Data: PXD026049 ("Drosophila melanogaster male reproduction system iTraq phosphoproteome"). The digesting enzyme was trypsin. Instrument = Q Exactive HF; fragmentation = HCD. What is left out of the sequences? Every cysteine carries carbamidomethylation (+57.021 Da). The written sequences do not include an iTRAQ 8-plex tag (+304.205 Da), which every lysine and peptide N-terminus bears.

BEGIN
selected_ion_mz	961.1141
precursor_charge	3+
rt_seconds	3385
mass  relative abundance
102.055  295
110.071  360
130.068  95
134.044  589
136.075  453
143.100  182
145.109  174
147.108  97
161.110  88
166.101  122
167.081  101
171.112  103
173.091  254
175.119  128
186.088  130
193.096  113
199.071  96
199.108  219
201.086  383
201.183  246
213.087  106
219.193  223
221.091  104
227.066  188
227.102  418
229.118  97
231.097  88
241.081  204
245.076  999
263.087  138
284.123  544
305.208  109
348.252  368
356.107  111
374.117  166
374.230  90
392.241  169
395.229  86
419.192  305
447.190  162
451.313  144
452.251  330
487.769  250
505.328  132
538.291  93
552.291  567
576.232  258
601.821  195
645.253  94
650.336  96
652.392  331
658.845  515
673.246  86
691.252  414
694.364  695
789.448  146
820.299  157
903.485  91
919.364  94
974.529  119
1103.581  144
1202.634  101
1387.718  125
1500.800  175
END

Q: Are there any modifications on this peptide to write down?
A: No, there is none to report.

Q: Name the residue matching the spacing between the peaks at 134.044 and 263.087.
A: The gap comes to 129.043. The residue that fits is glutamate (E), residue mass 129.043.

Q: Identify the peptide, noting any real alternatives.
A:
* SLFHNAEVNALPEGYEDEVAEED (confidence 0.99)

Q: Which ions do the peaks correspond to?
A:
- imm E, 102.055
- imm H, 110.071
- y1, 134.044
- imm Y, 136.075
- int VA, 171.112
- int AE-CO, 173.091
- int NA, 186.088
- int GY-CO, 193.096
- int PE-CO, 199.108
- int AE, 201.086
- int GY, 221.091
- int PE, 227.102
- int EV, 229.118
- y2-H2O, 245.076
- y2, 263.087
- int PEG, 284.123
- whole tag, 305.208
- y3-H2O, 374.117
- b1, 392.241
- b4(2+), 395.229
- b5(2+), 452.251
- b6(2+), 487.769
- b2, 505.328
- b7(2+), 552.291
- b8(2+), 601.821
- b9-NH3(2+), 650.336
- b3, 652.392
- b9(2+), 658.845
- int PEGYED, 691.252
- b10(2+), 694.364
- b4, 789.448
- b5, 903.485
- b6, 974.529
- b7, 1103.581
- b8, 1202.634
- b10, 1387.718
- b11, 1500.800